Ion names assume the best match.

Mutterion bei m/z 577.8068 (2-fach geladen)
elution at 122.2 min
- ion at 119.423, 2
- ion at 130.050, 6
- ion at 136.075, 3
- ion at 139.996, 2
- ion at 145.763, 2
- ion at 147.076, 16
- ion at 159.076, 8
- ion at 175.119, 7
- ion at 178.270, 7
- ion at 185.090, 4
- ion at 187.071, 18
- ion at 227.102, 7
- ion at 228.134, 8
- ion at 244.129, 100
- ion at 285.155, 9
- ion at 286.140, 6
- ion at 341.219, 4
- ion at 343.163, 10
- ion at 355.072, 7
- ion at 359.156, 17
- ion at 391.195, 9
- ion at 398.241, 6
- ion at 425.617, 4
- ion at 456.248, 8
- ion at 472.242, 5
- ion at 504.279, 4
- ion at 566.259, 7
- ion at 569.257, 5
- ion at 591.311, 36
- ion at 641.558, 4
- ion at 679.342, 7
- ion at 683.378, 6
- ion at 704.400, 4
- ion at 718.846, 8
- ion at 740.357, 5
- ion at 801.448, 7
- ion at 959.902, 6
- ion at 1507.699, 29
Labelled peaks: [(147.076, "y1 +Q"), (244.129, "y2 +P"), (359.156, "y3 +D"), (472.242, "y4 +L"), (187.071, "b2 +DA"), (286.140, "b3 +V"), (343.163, "b4 +G"), (456.248, "b5 +L"), (683.378, "b7 +NL"), (130.050, "y1-17"), (227.102, "y2-17"), (159.076, "a2"), (228.134, "int. LN"), (285.155, "int. GLN"), (341.219, "int. LNL"), (398.241, "int. GLNL")]
Possible peptides:
  DAVGLNLLDPQ (prob. 0.99)
Chemical formula: C50H83N13O18
Calculated mass: 1153.5979 Da
Precursor error: +1.0 ppm
Matched intensity: 58%
Backbone bonds with an ion: 8 of 10

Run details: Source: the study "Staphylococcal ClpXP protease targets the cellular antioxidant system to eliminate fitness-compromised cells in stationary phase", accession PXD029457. The sample analysed here came from Staphylococcus aureus. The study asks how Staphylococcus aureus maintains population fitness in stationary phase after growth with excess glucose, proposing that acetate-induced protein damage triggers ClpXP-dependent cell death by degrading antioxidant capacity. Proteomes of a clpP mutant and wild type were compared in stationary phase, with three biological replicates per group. Protease used: trypsin. The experiment used Orbitrap Fusion Lumos as its mass spectrometer.